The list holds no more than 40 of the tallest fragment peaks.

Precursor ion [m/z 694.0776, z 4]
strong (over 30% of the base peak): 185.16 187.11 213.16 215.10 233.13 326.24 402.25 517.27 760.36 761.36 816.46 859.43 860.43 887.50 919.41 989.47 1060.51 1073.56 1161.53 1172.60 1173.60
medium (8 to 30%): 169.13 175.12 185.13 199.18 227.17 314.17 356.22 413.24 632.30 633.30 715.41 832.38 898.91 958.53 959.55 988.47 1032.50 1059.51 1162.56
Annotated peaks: 898.91 [y16^2] | 760.36 [y13-18^2] | 233.13 [a2]
Putative peptide: M(+15.99)IQQFAELSGDHNPIHLNDEYASK
Posterior probability: 55%
Next best: none in contention
Probable second peptide in the scan: DVVDAATNEVVVR (2+), giving 175.12 [y1] | 215.10 [b2] | 314.17 [b3] | 715.41 [y6] | 816.46 [y7] | 887.50 [y8] | 958.53 [y9] | 1073.56 [y10]

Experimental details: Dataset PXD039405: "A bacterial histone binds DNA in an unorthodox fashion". Cleavage enzyme: trypsin. Fragmentation = HCD.